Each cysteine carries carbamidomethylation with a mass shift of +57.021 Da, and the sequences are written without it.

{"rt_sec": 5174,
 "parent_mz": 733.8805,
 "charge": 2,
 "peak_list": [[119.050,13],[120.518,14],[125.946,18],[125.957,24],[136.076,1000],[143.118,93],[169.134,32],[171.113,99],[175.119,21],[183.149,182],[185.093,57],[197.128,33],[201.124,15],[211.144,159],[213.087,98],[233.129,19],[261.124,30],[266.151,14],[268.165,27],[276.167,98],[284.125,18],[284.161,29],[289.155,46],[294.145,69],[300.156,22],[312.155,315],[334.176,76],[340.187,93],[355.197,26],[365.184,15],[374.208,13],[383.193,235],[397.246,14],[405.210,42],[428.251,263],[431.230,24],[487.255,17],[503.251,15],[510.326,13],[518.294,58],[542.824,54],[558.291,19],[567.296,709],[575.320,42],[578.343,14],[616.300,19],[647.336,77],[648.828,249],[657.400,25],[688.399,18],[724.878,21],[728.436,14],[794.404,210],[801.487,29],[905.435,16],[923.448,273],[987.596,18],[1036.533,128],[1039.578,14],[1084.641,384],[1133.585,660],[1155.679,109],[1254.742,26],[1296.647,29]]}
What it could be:
1. GLYPLEFEIETR | 99%
Mods: none; Calculated monoisotopic mass: 1465.7453 Da; Mass error: +0.8 ppm; Cleavages seen: 10 of 11; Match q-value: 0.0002; Observed mass: 1465.746 Da; Stretches of unproven order: G1-L2
Assignments: [(136.08, "Y immonium"), (567.30, "y9²⁺"), (1133.59, "y9"), (923.45, "y7"), (648.83, "y10²⁺"), (794.40, "y6"), (183.15, "internal PL-CO"), (211.14, "internal PL"), (1036.53, "y8"), (171.11, "b2"), (276.17, "y2"), (143.12, "a2"), (340.19, "internal PLE"), (647.34, "y5"), (334.18, "b3"), (518.29, "y4"), (405.21, "y3"), (261.12, "internal YP"), (1296.65, "y10"), (431.23, "b4"), (724.88, "precursor-H2O²⁺"), (175.12, "y1"), (558.29, "y9-H2O²⁺"), (233.13, "internal YP-CO"), (616.30, "internal PLEFE"), (487.26, "internal PLEF"), (905.44, "y7-H2O"), (503.25, "internal YPLE"), (374.21, "internal LYP")]

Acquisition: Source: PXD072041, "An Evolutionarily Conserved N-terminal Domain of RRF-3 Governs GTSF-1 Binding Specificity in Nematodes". Species in the dataset: Caenorhabditis briggsae and Pristionchus pacificus. Recorded for this sample: material: whole animals (gravid adults); genotype: wild type; treatment: IgG control (rabbit IgG); time: adult; extract: immunoprecipitation. Enzyme used for proteolysis: trypsin. Instrument and fragmentation method: Q Exactive Plus, HCD.